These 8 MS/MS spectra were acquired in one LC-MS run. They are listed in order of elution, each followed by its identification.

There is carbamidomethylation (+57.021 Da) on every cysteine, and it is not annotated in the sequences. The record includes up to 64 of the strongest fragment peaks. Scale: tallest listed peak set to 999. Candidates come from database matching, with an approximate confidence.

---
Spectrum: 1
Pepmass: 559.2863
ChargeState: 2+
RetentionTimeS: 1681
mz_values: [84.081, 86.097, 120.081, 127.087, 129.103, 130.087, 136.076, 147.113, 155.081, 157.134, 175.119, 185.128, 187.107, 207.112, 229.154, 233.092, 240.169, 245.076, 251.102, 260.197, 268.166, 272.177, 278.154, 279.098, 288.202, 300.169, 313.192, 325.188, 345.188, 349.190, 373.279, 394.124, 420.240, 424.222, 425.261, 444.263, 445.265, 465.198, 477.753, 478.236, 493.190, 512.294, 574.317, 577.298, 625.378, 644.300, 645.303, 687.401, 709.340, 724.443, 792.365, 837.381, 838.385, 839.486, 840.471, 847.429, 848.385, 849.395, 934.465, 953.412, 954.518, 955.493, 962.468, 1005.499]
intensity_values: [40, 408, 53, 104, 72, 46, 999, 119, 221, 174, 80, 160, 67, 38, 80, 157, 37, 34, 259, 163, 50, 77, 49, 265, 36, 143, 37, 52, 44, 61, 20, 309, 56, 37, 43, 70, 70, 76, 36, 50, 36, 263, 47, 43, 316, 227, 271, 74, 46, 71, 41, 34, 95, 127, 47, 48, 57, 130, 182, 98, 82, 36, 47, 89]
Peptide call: YDDVISHLR [0.99]
From protein: aralkylamine N-acetyltransferase (PSYICH_LOCUS11427, A0A9P0CZ93) | Neutral mass: 1116.558 Da
Labelled peaks: 86.097 imm. L/I, 136.076 imm. Y, 175.119 y1, 251.102 a2, 279.098 b2, 288.202 y2, 313.192 y5 2+, 394.124 b3, 420.240 y7 2+, 425.261 y3, 465.198 a4, 477.753 y8 2+, 493.190 b4, 512.294 y4, 625.378 y5, 724.443 y6
Apparently also in the isolation window: YDEMVEAMK (2+, m/z 558.24): 147.113 y1, 278.154 y2, 349.190 y3, 478.236 y4, 577.298 y5, 837.381 y7

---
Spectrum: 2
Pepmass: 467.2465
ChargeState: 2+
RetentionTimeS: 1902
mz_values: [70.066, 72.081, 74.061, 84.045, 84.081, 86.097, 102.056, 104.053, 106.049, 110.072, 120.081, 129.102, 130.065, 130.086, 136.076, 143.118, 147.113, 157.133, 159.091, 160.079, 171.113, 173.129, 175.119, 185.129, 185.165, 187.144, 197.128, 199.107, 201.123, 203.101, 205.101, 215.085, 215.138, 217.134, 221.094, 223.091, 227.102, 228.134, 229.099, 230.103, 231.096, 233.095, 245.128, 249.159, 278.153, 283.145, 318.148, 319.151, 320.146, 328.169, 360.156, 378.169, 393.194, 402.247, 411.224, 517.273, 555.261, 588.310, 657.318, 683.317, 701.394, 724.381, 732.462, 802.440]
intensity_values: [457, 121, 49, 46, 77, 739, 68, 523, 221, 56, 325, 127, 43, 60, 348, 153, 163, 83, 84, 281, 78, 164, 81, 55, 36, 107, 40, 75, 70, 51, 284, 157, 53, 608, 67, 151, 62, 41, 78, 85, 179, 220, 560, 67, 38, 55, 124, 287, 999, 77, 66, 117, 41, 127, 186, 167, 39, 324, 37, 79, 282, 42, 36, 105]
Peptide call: MTLADLNR [0.99]
From protein: 4-alpha-glucanotransferase (PSYICH_LOCUS3778, A0A9P0G975) | Neutral mass: 932.478 Da
Labelled peaks: 74.061 imm. T, 86.097 imm. L/I, 104.053 imm. M, 175.119 y1, 205.101 a2, 215.085 b2-H2O, 233.095 b2, 328.169 b3-H2O, 402.247 y3, 517.273 y4, 588.310 y5, 701.394 y6, 802.440 y7

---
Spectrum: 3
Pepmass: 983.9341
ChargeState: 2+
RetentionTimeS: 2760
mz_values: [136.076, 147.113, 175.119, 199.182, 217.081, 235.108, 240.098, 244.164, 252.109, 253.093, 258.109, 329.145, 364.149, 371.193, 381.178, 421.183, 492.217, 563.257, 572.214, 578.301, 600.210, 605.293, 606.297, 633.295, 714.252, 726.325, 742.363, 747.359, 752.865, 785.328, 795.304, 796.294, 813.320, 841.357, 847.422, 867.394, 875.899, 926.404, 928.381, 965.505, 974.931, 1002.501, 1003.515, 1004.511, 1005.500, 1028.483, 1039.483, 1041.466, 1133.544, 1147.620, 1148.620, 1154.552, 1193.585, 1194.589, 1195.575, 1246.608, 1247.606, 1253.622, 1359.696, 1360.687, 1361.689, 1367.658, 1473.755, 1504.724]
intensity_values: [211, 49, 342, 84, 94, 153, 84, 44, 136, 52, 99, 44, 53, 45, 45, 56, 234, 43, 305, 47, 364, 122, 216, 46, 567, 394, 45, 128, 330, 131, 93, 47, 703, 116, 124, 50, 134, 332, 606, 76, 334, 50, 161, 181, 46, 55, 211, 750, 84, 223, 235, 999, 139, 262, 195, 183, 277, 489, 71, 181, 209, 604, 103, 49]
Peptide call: TDMDHNVIISDYAAMDR [0.99]
From protein: T-complex protein 1 subunit delta (PSYICH_LOCUS4729, A0A9P0GAJ2) | Neutral mass: 1965.854 Da
Labelled peaks: 136.076 imm. Y, 175.119 y1, 217.081 b2, 235.108 internal YA, 252.109 internal HN, 253.093 internal DH, 421.183 y3, 563.257 y5, 572.214 a5, 600.210 b5, 714.252 b6, 726.325 y6, 752.865 y13 2+, 785.328 a7, 795.304 b7-H2O, 796.294 b7-NH3, 813.320 b7, 841.357 y7, 867.394 y15-NH3 2+, 875.899 y15 2+, 926.404 b8, 928.381 y8, 974.931 precursor-H2O 2+, 1039.483 b9, 1041.466 y9, 1154.552 y10, 1253.622 y11, 1367.658 y12, 1504.724 y13

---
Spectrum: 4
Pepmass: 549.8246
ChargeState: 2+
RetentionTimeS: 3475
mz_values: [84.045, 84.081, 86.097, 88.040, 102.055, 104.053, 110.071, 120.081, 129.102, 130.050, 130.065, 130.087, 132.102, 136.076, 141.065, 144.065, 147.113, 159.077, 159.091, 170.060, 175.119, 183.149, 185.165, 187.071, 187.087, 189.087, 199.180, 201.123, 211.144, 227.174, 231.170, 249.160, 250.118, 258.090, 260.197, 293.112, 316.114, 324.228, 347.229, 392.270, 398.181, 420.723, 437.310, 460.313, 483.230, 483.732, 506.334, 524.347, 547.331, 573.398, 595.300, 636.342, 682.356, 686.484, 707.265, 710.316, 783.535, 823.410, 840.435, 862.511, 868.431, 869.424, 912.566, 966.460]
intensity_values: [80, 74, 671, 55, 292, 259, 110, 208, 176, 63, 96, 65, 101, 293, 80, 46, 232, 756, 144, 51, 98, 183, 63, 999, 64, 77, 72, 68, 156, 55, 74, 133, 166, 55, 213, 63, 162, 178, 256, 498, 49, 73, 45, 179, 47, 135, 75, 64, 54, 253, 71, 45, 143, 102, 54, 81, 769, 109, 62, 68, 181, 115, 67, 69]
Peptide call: DAEPILISLK [0.99]
From protein: Coronin (PSYICH_LOCUS3193, A0A9P0CIT1) | Neutral mass: 1097.635 Da
Labelled peaks: 84.045 imm. E-H2O, 84.081 imm. K-NH3, 86.097 imm. L/I, 88.040 a1, 102.055 imm. E, 129.102 y1-H2O, 130.087 y1-NH3, 147.113 y1, 159.077 a2, 183.149 internal PI-CO, 187.071 b2, 199.180 internal IL-CO, 201.123 internal IS, 211.144 internal PI, 227.174 internal IL, 260.197 y2, 316.114 b3, 324.228 internal PIL, 347.229 y3, 392.270 y7 2+, 437.310 internal PILI, 460.313 y4, 524.347 internal PILIS, 573.398 y5, 686.484 y6, 783.535 y7

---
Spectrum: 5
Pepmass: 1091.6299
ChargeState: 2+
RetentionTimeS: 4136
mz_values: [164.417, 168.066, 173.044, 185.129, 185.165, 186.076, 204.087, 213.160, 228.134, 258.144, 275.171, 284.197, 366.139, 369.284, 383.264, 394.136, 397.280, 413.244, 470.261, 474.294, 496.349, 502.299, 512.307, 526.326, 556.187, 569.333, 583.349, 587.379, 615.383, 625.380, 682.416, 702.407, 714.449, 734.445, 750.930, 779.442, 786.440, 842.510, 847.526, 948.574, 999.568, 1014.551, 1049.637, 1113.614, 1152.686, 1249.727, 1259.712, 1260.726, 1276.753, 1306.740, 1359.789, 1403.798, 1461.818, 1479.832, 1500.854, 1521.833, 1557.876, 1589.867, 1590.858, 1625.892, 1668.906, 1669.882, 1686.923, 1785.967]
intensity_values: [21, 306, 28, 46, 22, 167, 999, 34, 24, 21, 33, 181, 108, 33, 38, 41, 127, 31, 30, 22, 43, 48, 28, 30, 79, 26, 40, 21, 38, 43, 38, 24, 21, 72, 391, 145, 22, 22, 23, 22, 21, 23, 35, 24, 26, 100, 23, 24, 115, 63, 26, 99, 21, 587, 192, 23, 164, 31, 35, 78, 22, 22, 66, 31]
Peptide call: ALVIVEGPPGPPGGVQVLNIQK [0.99]
From protein: Contactin (PSYICH_LOCUS4697, A0A9P0CJN8) | Neutral mass: 2181.245 Da
Labelled peaks: 185.129 b2, 258.144 y2-NH3, 275.171 y2, 284.197 b3, 369.284 a4, 397.280 b4, 496.349 b5, 502.299 y4, 615.383 y5, 682.416 b7, 702.407 y14 2+, 714.449 y6, 750.930 y15 2+, 779.442 y16 2+, 842.510 y7, 999.568 y20 2+, 1152.686 y11, 1249.727 y12, 1306.740 y13, 1403.798 y14, 1500.854 y15, 1557.876 y16, 1668.906 y17-H2O, 1669.882 y17-NH3, 1686.923 y17, 1785.967 y18

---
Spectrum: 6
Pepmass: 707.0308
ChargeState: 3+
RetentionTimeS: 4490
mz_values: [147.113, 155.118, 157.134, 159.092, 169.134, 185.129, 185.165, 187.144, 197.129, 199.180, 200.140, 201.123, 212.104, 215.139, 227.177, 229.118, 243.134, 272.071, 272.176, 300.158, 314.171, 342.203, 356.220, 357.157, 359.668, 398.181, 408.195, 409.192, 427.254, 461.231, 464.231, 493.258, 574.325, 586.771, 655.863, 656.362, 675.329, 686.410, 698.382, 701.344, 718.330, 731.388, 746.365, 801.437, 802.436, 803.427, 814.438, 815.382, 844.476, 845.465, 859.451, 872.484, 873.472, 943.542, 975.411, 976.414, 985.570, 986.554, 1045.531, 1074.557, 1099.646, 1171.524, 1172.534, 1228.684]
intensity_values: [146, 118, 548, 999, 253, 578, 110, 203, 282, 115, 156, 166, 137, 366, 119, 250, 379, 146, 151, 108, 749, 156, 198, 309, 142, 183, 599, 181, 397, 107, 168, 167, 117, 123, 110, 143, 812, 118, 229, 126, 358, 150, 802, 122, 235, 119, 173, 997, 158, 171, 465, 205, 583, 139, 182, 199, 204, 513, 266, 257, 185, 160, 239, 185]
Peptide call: NNKLDLFASAWIAPNWMK [0.90]
From protein: Glucosylceramidase (PSYICH_LOCUS5374, A0A9P0CJM0) | Neutral mass: 2118.071 Da
Labelled peaks: 147.113 y1, 159.092 imm. W, 398.181 internal PNW, 464.231 y3, 493.258 b9-H2O 2+, 675.329 y5, 698.382 b6, 746.365 y6, 859.451 y7, 1045.531 y8, 1074.557 b10
Apparently also in the isolation window: VELFETIIPVCPPACGSAR (3+, m/z 706.02): 229.118 b2, 342.203 b3, 718.330 y7, 815.382 y8, 975.411 y9

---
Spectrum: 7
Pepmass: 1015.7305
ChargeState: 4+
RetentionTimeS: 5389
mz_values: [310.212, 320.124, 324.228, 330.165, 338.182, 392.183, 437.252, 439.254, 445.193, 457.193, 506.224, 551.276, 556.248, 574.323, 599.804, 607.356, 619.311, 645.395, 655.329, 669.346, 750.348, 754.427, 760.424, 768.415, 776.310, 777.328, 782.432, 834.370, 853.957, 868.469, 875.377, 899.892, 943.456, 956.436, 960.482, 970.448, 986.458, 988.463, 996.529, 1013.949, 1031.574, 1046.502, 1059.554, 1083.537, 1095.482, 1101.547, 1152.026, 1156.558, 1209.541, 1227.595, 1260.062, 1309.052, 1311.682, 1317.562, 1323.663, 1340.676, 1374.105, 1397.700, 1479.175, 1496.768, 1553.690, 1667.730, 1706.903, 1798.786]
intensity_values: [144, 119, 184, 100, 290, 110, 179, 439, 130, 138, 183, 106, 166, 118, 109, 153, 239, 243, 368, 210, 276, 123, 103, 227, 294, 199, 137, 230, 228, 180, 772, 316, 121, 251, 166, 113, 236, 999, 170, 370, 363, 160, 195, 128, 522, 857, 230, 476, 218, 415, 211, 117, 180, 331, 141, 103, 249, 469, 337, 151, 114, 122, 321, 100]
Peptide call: FGDPETEVILP(ox)LLDSDLYDIMNSCCDGTLDKQEIK [0.90]
From protein: Trifunctional purine biosynthetic protein adenosine-3 (PSYICH_LOCUS6474, A0A9P0CQ12) | Neutral mass: 4058.893 Da
Labelled peaks: 320.124 b3, 330.165 internal TEV, 392.183 internal DLY, 437.252 y7 2+, 457.193 internal PETE, 645.395 y5, 669.346 internal PETEVI, 760.424 y6, 776.310 b7, 834.370 y14 2+, 875.377 b8, 899.892 y15 2+, 956.436 y16 2+, 970.448 b9-H2O, 988.463 b9, 1013.949 y17 2+, 1031.574 y9, 1083.537 b10-H2O, 1095.482 y18 2+, 1101.547 b10, 1152.026 y19 2+, 1209.541 y20 2+, 1553.690 y13, 1667.730 y14, 1798.786 y15

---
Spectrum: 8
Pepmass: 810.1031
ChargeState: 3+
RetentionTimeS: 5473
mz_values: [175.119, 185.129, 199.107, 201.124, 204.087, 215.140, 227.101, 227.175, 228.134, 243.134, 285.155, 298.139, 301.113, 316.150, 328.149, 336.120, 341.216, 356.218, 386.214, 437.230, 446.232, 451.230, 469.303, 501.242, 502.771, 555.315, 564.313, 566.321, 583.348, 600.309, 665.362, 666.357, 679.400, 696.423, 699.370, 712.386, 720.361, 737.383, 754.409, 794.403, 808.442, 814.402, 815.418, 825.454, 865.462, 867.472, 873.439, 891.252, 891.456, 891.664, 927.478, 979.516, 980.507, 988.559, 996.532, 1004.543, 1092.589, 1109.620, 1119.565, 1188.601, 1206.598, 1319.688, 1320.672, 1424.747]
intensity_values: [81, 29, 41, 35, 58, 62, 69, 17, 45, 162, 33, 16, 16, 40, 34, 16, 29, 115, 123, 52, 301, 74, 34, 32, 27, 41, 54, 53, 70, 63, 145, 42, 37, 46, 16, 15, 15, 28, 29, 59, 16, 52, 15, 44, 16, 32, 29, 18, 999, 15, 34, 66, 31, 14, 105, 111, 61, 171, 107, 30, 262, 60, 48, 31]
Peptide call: LELLNLEGNLLSDLPETIFER [0.99]
From protein: LRRCT domain-containing protein (PSYICH_LOCUS9822, A0A9P0D036) | Neutral mass: 2427.287 Da
Labelled peaks: 175.119 y1, 199.107 internal PE-CO, 201.124 internal LS, 215.140 a2, 227.101 internal PE, 227.175 internal LL, 228.134 internal LN, 243.134 b2, 285.155 internal GNL, 298.139 internal LSD-H2O, 301.113 internal EGN, 316.150 internal LSD, 328.149 internal PET, 341.216 internal LLN, 356.218 b3, 437.230 y7-H2O 2+, 446.232 y7 2+, 451.230 y3, 469.303 b4, 502.771 y8 2+, 564.313 y4, 566.321 b5-NH3, 583.348 b5, 665.362 y5, 679.400 b6-NH3, 696.423 b6, 794.403 y6, 808.442 b7-NH3, 865.462 b8-NH3, 873.439 y7-H2O, 891.456 y7, 979.516 b9-NH3, 980.507 y17 2+, 996.532 b9, 1004.543 y8, 1092.589 b10-NH3, 1109.620 b10, 1119.565 y9, 1206.598 y10, 1319.688 y11

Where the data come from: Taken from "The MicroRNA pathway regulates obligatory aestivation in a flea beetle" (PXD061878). The biological material was derived from Psylliodes chrysocephalus. The sample: material: whole body, adult females (pool of 4). Digestion enzyme: trypsin. The peptide ions were fragmented by HCD; the mass spectrometer was Q Exactive.